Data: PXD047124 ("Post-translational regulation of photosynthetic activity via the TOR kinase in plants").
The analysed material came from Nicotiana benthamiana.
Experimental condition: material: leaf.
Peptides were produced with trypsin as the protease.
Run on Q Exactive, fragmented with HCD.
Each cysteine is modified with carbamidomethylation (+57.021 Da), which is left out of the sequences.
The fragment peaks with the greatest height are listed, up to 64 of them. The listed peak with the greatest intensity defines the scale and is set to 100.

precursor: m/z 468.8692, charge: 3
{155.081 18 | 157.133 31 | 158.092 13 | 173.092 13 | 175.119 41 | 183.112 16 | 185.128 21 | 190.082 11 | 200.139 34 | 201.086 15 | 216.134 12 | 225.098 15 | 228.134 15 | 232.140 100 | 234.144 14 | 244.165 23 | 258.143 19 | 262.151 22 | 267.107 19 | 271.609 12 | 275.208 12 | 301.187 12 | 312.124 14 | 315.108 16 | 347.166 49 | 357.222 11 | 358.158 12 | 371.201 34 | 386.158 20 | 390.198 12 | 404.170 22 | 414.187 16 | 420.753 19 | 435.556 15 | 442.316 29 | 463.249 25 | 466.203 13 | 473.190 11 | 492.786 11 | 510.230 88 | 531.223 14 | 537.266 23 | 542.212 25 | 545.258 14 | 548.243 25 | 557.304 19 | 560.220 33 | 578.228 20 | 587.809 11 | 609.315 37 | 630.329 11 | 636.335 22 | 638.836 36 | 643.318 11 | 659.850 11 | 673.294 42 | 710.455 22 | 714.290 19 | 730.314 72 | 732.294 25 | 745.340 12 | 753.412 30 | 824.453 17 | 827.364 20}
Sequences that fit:
  EHHSSPGYYDGR | 99%
Mods: none; Error: +0.2 ppm; Share of listed intensity explained: 42%; Cleavages seen: 9 of 11; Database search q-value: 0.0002; Measured neutral mass: 1403.586 Da
Assigned peaks: internal PG 155.081, y1-NH3+ 158.092, y1+ 175.119, internal HS 225.098, y2+ 232.140, b2+ 267.107, y3+ 347.166, b3-H2O+ 386.158, b3+ 404.170, y7++ 414.187, b4-H2O+ 473.190, y4+ 510.230, b5-H2O+ 560.220, b5+ 578.228, y5+ 673.294, b7-H2O+ 714.290, y6+ 730.314, y7+ 827.364